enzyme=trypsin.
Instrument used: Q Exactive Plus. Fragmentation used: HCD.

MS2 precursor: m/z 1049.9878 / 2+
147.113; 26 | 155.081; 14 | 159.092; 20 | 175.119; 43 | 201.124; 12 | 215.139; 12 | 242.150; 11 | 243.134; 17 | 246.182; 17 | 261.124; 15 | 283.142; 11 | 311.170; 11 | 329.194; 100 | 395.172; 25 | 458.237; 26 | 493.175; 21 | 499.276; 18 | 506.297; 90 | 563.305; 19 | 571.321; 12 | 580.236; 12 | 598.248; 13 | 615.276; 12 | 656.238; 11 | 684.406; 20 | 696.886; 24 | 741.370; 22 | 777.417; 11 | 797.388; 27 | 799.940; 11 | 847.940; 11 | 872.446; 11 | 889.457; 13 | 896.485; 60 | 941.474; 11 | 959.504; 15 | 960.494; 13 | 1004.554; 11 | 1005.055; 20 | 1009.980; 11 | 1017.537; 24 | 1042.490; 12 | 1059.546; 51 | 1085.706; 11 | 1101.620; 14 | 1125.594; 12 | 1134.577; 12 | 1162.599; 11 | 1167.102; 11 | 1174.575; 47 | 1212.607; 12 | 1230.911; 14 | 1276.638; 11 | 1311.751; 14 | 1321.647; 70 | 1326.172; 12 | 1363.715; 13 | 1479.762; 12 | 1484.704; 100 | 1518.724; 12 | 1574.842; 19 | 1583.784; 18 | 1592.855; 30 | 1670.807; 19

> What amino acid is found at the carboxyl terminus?
Residue: arginine (R).

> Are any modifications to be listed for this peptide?
No, there is none to report.

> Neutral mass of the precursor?
By the relation M = (m/z − 1.00728) × 2, M is 2097.961 Da.

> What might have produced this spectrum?
AANGDSVYFDYPDILEPGR
Posterior probability: 0.99

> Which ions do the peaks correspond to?
internal PG 155.08, y1+ 175.12, internal LE-CO 215.14, internal LE 243.13, internal YP 261.12, y3+ 329.19, y4+ 458.24, y5+ 571.32, b7-NH3+ 598.25, b7+ 615.28, y6+ 684.41, y8+ 896.49, y9+ 1059.55, y10+ 1174.58, y11+ 1321.65, y12+ 1484.70, y13+ 1583.78, y14+ 1670.81